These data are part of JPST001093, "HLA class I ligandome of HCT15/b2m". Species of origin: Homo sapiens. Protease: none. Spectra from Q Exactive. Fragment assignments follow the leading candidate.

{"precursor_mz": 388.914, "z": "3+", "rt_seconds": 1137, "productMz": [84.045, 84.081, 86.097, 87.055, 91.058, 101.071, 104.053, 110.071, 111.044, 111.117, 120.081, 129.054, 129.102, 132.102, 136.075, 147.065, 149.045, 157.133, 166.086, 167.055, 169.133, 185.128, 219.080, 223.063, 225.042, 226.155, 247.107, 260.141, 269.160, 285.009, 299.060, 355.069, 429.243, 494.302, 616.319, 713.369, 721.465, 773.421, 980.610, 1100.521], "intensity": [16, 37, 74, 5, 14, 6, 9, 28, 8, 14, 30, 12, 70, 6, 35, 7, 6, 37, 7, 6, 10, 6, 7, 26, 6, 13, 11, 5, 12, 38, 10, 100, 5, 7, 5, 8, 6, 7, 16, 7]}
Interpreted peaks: y1 +L (132.102) | y2 +H (269.160) | y4 +PK (494.302) | y6 +VK (721.465) | y8 +MK (980.610) | b2 +AL (185.128) | a2 (157.133) | immonium K-NH3 (84.081) | immonium L/I (86.097) | immonium M (104.053) | immonium H (110.071)
Sequences that fit:
* ALMKVKPKHL | high
PTMs: none | Monoisotopic mass: 1163.7213 Da | Backbone bonds with an ion: 5 of 9 | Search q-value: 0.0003 | Order taken from the database: A1-L2, M3-K4, V5-K6, P7-K8